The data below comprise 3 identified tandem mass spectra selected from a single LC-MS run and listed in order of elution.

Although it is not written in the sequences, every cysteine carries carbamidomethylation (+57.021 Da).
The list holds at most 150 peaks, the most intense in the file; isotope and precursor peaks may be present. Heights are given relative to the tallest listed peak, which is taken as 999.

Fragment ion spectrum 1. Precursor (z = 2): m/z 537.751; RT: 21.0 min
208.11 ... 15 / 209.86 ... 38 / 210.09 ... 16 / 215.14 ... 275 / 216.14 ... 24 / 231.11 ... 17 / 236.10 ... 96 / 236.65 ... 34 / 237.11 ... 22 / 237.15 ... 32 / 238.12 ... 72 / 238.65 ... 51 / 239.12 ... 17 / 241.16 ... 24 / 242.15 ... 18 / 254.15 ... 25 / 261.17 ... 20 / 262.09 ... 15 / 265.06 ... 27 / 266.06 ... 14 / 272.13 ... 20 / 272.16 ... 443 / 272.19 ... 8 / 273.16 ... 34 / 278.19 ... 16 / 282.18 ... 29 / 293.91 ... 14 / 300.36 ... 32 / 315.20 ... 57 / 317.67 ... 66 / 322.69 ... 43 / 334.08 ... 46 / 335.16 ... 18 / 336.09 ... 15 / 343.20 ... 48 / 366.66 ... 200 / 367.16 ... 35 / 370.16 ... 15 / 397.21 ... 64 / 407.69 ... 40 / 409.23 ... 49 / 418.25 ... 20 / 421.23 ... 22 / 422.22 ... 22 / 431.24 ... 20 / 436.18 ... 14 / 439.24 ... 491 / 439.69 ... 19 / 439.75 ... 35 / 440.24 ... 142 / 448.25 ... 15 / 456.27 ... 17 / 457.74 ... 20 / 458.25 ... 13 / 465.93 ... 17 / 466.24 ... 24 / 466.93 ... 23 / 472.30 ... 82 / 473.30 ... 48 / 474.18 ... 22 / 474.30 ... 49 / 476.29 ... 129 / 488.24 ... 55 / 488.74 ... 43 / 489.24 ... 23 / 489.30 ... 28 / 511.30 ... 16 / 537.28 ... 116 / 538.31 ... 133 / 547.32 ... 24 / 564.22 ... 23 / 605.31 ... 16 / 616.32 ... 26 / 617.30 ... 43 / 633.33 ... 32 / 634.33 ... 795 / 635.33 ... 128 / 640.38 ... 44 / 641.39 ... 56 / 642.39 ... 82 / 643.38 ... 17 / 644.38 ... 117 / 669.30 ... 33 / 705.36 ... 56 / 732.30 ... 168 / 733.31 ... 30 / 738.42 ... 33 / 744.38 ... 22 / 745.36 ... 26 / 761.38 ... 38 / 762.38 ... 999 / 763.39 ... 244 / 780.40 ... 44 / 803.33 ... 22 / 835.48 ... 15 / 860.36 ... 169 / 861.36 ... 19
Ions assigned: 397.21 y3 +SER(+6), 564.22 y4 +S(ph), 732.30 y6 +PA, 366.66 y6++, 803.33 y7 +A, 860.36 y8 +G, 215.14 b2 +TL, 272.16 b3 +G, 343.20 b4 +A, 466.24 y4-H3PO4, 634.33 y6-H3PO4, 317.67 y6-H3PO4++, 705.36 y7-H3PO4, 762.38 y8-H3PO4, 254.15 b3-H2O, 315.20 a4, 242.15 int(LGA), 216.14 b2 13C, 273.16 b3 13C, 367.16 y6++ 13C, 635.33 y6-H3PO4 13C, 733.31 y6 13C, 763.39 y8-H3PO4 13C, 861.36 y8 13C
Candidate peptides:
1. TLGAPAS(ph)SER(+6) (fairly high, 95%)
2. TLGAPASS(ph)ER(+6) (very low, 5%)
Chemical formula: C34[13C]6H70N13O19P

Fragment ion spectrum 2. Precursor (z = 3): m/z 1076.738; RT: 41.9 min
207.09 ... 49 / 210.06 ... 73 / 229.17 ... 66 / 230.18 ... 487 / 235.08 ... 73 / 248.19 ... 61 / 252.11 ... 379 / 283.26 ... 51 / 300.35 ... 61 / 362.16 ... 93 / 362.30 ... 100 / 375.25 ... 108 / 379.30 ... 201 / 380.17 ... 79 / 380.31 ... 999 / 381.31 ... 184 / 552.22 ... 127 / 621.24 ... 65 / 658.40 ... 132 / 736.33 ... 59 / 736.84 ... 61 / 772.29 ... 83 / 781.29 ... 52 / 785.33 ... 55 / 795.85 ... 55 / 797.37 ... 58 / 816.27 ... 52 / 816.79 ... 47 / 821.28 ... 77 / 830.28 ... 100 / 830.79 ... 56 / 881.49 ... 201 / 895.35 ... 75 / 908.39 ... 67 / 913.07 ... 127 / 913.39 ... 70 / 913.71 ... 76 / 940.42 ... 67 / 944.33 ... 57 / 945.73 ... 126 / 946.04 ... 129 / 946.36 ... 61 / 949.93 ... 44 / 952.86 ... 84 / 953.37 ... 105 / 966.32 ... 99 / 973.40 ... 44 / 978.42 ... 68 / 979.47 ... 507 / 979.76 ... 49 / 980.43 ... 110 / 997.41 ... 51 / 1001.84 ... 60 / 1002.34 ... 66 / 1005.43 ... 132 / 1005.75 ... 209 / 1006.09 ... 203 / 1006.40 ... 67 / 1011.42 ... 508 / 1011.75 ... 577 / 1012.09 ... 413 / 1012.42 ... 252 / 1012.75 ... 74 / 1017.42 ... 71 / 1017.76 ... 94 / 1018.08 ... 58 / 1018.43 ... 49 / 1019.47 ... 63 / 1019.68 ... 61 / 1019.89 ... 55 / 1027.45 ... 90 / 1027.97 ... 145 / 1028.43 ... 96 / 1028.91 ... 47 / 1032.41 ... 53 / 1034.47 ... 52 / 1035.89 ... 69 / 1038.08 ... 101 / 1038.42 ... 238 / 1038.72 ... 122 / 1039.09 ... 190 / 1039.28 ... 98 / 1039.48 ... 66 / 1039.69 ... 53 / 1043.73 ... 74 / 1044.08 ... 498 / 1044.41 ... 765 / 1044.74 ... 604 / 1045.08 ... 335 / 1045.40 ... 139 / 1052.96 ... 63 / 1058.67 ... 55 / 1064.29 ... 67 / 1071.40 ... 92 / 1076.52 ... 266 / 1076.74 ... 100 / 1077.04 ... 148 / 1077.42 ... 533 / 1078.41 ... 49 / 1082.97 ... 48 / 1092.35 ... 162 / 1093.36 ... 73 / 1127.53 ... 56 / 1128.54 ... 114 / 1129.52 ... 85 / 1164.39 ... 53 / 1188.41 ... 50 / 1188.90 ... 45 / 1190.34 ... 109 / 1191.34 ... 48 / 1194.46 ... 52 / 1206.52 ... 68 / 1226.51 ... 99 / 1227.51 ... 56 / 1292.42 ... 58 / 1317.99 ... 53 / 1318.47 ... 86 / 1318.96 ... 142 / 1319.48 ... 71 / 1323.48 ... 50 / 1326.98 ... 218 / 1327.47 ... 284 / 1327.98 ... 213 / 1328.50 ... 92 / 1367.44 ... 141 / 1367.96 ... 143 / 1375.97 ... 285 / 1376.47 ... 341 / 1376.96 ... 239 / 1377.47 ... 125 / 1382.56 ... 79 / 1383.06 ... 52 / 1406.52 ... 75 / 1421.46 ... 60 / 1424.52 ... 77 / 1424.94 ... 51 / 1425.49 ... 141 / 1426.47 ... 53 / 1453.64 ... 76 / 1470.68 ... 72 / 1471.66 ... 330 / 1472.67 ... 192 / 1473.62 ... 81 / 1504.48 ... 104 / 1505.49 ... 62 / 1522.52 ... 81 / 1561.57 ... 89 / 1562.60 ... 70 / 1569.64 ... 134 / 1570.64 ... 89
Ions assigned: 283.26 y2 +K(+4)K(+4), 380.31 y3 +P, 658.40 y5 +YD, 940.42 y7 +S(ph)D, 1226.51 y10 +GND, 1569.64 y13 +PMD, 785.33 y13++, 1082.97 y18++, 252.11 b2 +HN, 380.17 b3 +Q, 552.22 b5 +GD, 1064.29 b9, 1292.42 b11 +VE, 1421.46 b12 +E, 1522.52 b13 +T, 830.28 b14++ +H, 944.33 b16++ +PM, 1001.84 b17++ +D, 1367.44 b23++, 1424.94 b24++ +D, 362.30 y3-H2O, 1038.42 y8-NH3, 1128.54 y10-H3PO4, 1471.66 y13-H3PO4, 736.33 y13-H3PO4++, 1206.52 y21-H3PO4++, 235.08 b2-NH3, 362.16 b3-H2O, 621.24 b6-H3PO4, 966.32 b9-H3PO4, 1323.48 b12-H3PO4, 1424.52 b13-H3PO4, 1504.48 b13-H2O, 1561.57 b14-H3PO4, 781.29 b14-H3PO4++, 821.28 b14-H2O++, 895.35 b16-H3PO4++, 952.86 b17-H3PO4++, 1375.97 b24-H3PO4++, 1044.08 parent-H3PO4+++, 1076.74 parent+++, 230.18 int(PK(+4)), 381.31 y3 13C, 830.79 b14++ 13C, 1002.34 b17++ 13C, 1044.41 parent-H3PO4+++ 13C, 1044.74 parent-H3PO4+++ 13C2, 1045.08 parent-H3PO4+++ 13C3, 1227.51 y10 13C, 1376.47 b24-H3PO4++ 13C, 1376.96 b24-H3PO4++ 13C2, 1377.47 b24-H3PO4++ 13C3, 1472.67 y13-H3PO4 13C, 1505.49 b13-H2O 13C, 1570.64 y13 13C
Candidate peptides:
1. HNQGDS(ph)DDDVEETHPMDGNDS(ph)DYDPK(+4)K(+4) (high, 99%)
Chemical formula: C122H172[2H]8N36O61P2S

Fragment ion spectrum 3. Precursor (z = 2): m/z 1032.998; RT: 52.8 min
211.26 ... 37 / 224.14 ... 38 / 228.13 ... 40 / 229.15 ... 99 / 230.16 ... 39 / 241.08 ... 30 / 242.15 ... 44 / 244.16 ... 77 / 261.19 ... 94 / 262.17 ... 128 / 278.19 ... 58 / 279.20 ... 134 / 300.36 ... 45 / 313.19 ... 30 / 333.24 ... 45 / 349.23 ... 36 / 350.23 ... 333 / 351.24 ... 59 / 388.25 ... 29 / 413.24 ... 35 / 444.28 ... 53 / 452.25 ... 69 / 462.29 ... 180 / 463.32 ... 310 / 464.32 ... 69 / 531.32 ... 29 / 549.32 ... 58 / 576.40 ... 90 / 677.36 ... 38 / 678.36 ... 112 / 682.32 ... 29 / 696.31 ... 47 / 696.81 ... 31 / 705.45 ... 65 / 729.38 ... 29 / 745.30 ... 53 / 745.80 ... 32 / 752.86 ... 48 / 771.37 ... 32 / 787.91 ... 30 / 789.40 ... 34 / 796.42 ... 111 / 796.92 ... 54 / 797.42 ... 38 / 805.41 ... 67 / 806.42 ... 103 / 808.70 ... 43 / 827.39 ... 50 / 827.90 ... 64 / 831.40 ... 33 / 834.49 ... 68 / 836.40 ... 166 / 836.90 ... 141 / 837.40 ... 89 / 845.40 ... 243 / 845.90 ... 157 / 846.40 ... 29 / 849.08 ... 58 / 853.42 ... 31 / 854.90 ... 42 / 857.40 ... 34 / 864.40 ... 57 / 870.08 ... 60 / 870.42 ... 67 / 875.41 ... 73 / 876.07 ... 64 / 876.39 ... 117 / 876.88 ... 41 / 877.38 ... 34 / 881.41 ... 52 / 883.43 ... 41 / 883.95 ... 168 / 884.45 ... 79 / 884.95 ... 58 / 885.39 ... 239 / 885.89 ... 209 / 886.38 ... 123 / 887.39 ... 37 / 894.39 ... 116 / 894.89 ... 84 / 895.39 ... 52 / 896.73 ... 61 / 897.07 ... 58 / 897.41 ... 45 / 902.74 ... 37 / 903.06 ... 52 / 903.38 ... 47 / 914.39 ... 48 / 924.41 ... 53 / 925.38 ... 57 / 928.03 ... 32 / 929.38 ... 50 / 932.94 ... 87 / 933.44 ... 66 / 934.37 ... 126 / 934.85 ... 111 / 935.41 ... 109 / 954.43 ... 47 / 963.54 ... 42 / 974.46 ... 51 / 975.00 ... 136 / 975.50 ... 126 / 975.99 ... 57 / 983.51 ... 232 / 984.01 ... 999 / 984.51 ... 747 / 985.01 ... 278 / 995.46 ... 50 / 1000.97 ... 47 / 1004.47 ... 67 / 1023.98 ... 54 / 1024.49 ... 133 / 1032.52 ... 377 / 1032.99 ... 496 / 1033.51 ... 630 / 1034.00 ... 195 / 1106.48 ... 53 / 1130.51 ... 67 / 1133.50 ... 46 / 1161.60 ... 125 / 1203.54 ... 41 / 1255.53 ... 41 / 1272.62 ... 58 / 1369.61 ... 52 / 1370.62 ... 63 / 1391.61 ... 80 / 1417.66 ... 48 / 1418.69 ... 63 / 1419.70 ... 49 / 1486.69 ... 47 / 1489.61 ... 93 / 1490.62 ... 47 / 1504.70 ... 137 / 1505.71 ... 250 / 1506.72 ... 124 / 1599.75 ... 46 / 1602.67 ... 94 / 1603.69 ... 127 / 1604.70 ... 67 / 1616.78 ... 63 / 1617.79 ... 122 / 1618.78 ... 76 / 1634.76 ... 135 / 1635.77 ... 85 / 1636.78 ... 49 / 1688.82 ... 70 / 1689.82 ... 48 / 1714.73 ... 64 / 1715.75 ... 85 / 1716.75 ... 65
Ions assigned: 279.20 y2 +QK(+4), 350.23 y3 +A, 463.32 y4 +L, 576.40 y5 +I, 705.45 y6 +E, 834.49 y7 +E, 963.54 y8 +E, 1130.51 y9 +S(ph), 1603.69 y13, 932.94 y15++ +K(+4)E, 333.24 b3 +SLK(+4), 462.29 b4 +E, 549.32 b5 +S, 678.36 b6 +E, 806.42 b7 +Q, 1489.61 b12, 745.30 b12++, 1602.67 b13 +I, 1715.75 b14 +L, 261.19 y2-H2O, 262.17 y2-NH3, 1161.60 y10-H3PO4, 1369.61 y11-H2O, 1370.62 y11-NH3, 1418.69 y12-H3PO4, 1505.71 y13-H3PO4, 1634.76 y14-H3PO4, 1714.73 y14-H2O, 883.95 y15-H3PO4++, 924.41 y15-NH3++, 444.28 b4-H2O, 531.32 b5-H2O, 789.40 b7-NH3, 1004.47 b9-H3PO4, 1391.61 b12-H3PO4, 696.31 b12-H3PO4++, 1504.70 b13-H3PO4, 752.86 b13-H3PO4++, 1617.79 b14-H3PO4, 1688.82 b15-H3PO4, 885.39 b15-NH3++, 984.01 parent-H3PO4++, 1023.98 parent-H2O++, 1024.49 parent-NH3++, 1032.99 parent++, 313.19 int(LAQ), 351.24 y3 13C, 464.32 y4 13C, 696.81 b12-H3PO4++ 13C, 745.80 b12++ 13C, 884.45 y15-H3PO4++ 13C, 884.95 y15-H3PO4++ 13C2, 885.89 b15-NH3++ 13C, 886.38 b15-NH3++ 13C2, 933.44 y15++ 13C, 984.51 parent-H3PO4++ 13C, 985.01 parent-H3PO4++ 13C2, 1419.70 y12-H3PO4 13C, 1490.62 b12 13C, 1506.72 y13-H3PO4 13C, 1604.70 y13 13C, 1635.77 y14-H3PO4 13C, 1636.78 y14-H3PO4 13C2, 1689.82 b15-H3PO4 13C, 1716.75 b14 13C
Candidate peptides:
1. SLK(+4)ESEQES(ph)EEEILAQK(+4) (high, 99%)
Chemical formula: C82H130[2H]8N21O38P

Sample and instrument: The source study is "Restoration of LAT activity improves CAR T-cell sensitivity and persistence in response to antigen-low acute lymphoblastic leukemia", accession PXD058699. The sample originates from Homo sapiens. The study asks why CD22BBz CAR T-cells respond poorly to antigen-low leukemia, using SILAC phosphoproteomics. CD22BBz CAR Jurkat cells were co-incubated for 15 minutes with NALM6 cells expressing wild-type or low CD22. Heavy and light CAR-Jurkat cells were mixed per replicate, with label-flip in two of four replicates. Recorded for this sample: strain: Jurkat (CD22BBz CAR clone) co-incubated with NALM6; material: cells; time: 15 min co-incubation; extract: phosphopeptides (TiO2 and Fe-NTA enrichment); fraction: high pH fraction 6. Proteolytic enzyme: trypsin. Recorded with HCD fragmentation (instrument: Q Exactive HF-X).